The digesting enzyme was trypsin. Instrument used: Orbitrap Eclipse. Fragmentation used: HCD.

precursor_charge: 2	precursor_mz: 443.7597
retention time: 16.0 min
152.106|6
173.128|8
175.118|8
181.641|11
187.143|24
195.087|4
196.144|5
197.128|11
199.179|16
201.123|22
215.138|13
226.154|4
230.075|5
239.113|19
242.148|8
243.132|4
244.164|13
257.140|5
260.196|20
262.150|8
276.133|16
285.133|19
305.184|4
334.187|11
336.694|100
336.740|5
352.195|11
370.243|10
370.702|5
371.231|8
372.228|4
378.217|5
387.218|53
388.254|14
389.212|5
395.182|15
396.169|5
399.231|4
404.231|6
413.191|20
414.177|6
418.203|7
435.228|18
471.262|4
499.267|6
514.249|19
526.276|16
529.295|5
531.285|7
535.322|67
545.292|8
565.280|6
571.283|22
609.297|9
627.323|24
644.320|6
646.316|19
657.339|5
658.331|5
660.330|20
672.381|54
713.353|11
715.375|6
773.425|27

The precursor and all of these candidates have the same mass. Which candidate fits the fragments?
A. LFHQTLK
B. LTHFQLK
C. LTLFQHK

B; LTHFQLK.

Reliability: confident, 99%
Interpreted peaks:
  260.196 y2 +LK
  388.254 y3 +Q
  535.322 y4 +F
  672.381 y5 +H
  336.694 y5^2
  773.425 y6 +T
  387.218 y6^2
  215.138 b2 +LT
  352.195 b3 +H
  499.267 b4 +F
  627.323 b5 +Q
  370.243 y3-H2O
  371.231 y3-NH3
  197.128 b2-H2O
  334.187 b3-H2O
  187.143 a2
  239.113 int. TH
  242.148 int. QL
  257.140 int. HF-CO
  276.133 int. FQ
  285.133 int. HF
  413.191 int. HFQ
  526.276 int. HFQL